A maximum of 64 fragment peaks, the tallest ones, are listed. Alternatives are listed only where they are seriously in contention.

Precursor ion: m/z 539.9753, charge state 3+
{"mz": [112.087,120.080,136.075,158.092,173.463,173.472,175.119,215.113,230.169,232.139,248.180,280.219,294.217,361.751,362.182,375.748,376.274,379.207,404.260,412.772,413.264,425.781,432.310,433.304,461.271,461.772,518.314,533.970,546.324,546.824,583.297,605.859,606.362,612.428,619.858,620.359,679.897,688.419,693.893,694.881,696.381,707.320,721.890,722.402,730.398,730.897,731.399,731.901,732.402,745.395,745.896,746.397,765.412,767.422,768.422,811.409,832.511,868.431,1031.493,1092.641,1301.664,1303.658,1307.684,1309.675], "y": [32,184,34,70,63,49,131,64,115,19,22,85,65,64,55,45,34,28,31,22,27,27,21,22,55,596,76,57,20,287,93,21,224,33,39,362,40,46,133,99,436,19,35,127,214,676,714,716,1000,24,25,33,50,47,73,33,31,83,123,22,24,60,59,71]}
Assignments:
ion	m/z
y1+ +R	175.119
y2+ +G	232.139
y3+ +F	379.207
y5+ +GF	583.297
y6+ +L	696.381
y7+ +D	811.409
y8+ +G	868.431
y9+ +Y	1031.493
b1++ +[TMT6plex]-K[TMT6plex]	294.217
b2++ +Y	375.748
b3++ +G	404.260
b4++ +D	461.772
b5++ +L	518.314
b6+ +G	1092.641
b6++	546.824
b7++ +F	620.359
b8++ +F	693.893
b9++ +G	722.402
y1-NH3+	158.092
y2-NH3+	215.113
y3-NH3+	362.182
precursor-H2O+++	533.970
imm(R-NH3)	112.087
imm(F)	120.080
imm(Y)	136.075
intact tag	230.169
Suggested sequence: [TMT6plex]-K[TMT6plex]YGDLGFFGR
Estimated probability: 99%
Mods: a TMT 6/10/11-plex tag on the N-terminus and a TMT 6/10/11-plex tag on K1
Chemical formula: C71[13C]8H118N16[15N]2O18
Theoretical neutral mass: 1616.9081 Da
Observed mass: 1616.904 Da
Order taken from the database: none

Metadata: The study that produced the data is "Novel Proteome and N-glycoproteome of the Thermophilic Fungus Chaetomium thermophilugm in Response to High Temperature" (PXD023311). The biological material was derived from Thermochaetoides thermophila. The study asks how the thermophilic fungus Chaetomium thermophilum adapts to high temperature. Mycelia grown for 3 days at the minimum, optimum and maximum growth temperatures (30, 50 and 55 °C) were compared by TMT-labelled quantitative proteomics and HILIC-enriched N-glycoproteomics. Enzyme used for proteolysis: trypsin. Acquisition: HCD on Q Exactive Plus.